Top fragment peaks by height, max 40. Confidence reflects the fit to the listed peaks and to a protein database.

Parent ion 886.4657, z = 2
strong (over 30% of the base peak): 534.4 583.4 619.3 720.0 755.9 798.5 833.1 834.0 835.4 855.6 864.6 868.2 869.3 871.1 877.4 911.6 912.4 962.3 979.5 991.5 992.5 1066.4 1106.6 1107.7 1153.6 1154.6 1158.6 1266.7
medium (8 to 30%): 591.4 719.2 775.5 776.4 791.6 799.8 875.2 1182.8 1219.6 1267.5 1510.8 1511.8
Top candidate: VYSGVLSSGSYILNANK
Estimated confidence: 90%
Molecular formula: C79H126N20O26
Calculated monoisotopic mass: 1770.9152 Da
Precursor mass error: +0.9 ppm
Explained intensity: 31%
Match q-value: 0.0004
Protein: Elongation factor G, chloroplastic (KP509_04G106300, A0A8T2UVZ8)
Location: 416-432
Taxon: Ceratopteris richardii
Neutral mass: 1770.917 Da
Residues whose order the peaks leave open: V1-Y2, S3-V5, G9-S10, Y11-A15, N16-K17
What each peak is:
ion	m/z
y11	1153.6
y7	835.4
p-H2O++	877.4
y11 13C	1154.6
b6	619.3
y12	1266.7
y10	1066.4
y9	979.5
y15++	755.9
b8-H2O	775.5
b15	1511.8
a6	591.4

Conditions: Sample: Ceratopteris richardii. The sample: run type: fraction series; material: frond extract; extract: native extract, size exclusion chromatography. The enzyme used for digestion was trypsin. Instrument = Orbitrap Fusion. MS2 resolution: low (0.5 m/z tolerance).